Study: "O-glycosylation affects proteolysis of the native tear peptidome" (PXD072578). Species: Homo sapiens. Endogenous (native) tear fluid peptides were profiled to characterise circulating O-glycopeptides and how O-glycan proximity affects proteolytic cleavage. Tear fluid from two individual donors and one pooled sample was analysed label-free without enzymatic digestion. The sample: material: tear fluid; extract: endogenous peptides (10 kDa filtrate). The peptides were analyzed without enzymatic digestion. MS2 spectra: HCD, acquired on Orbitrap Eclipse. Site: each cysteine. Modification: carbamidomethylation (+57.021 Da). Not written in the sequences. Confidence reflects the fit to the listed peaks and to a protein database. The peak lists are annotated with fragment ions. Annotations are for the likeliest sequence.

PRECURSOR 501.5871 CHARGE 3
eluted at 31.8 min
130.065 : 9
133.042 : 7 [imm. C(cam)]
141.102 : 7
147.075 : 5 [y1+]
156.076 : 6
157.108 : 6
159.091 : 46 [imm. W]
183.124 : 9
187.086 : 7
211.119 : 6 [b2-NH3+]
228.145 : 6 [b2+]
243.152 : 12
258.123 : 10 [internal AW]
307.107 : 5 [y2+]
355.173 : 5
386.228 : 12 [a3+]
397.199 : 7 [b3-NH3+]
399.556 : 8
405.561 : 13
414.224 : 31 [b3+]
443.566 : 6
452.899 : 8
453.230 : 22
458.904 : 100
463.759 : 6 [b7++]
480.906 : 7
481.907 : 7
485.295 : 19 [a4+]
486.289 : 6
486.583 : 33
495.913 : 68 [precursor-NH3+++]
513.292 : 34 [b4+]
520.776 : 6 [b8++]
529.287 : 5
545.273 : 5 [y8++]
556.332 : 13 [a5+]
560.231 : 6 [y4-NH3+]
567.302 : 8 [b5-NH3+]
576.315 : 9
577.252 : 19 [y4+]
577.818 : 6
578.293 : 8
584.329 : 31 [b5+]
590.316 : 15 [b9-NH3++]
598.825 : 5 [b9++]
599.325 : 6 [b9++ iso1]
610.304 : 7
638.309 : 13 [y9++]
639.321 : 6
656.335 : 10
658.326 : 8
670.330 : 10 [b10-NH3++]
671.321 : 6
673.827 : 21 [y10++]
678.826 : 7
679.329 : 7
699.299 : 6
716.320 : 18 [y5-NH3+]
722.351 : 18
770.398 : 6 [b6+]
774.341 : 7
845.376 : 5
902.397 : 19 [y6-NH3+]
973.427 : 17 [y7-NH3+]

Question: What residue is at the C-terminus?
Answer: Glutamine, i.e. Q.

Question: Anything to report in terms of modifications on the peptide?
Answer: No modifications to list.

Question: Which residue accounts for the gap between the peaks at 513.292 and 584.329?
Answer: The interval measures 71.037 and matches alanine (A), residue mass 71.037.

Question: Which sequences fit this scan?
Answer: RAWVAWRNRCQ (99%)

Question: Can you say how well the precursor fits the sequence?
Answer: Against the calculated m/z of 501.5897, the error is -5.2 ppm.

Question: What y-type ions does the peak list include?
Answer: y1, y2, y4, y8, y9 and y10.

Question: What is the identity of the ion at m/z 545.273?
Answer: Peak m/z 545.273 -> y8++: the last 8 residues (VAWRNRCQ), charge 2+.

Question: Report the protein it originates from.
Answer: Lysozyme C (LYZ, P61626), residues 125 to 135.